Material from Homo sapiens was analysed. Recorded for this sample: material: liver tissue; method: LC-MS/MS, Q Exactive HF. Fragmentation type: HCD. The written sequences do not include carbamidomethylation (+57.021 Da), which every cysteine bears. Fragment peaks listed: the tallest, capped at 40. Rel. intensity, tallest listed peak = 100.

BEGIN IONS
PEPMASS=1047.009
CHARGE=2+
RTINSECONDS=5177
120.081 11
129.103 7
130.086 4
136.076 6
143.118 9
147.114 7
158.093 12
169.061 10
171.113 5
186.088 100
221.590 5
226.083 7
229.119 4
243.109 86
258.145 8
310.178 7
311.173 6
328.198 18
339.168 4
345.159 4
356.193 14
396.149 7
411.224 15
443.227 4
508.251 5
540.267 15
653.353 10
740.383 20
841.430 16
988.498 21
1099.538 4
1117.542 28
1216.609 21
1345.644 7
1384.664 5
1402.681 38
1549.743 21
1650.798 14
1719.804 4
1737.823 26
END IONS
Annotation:
ion	m/z
y_1 +K	147.11
y_2 +Y	310.18
y_3 +T	411.22
y_4 +E	540.27
y_5 +L	653.35
y_6 +S	740.38
y_7 +T	841.43
y_8 +F	988.50
y_9 +E	1117.54
y_10 +V	1216.61
y_11 +E	1345.64
y_12 +G	1402.68
y_13 +F	1549.74
y_14 +T	1650.80
y_15 +S	1737.82
b_2 +NA	186.09
b_3 +G	243.11
b_4 +I	356.19
b_5 +S	443.23
y_1-18	129.10
y_1-17	130.09
y_9-18	1099.54
y_12-18	1384.66
y_15-18	1719.80
b_2-17	169.06
b_3-17	226.08
b_4-17	339.17
a_2	158.09
a_4	328.20
int GI-28	143.12
int GI	171.11
int EV	229.12
int GIS	258.15
Imm-F	120.08
Imm-Y	136.08
First choice: NAGISTFGEVEFTSLETYK
Match confidence: very high
Alternatives: none in contention
Chemical formula: C94H141N21O33
Theoretical neutral mass: 2092.0001 Da
Matched intensity: 96%
Protein match: D-beta-hydroxybutyrate dehydrogenase, mitochondrial (BDH1, Q02338)
Species: Homo sapiens
Order taken from the database: N1-A2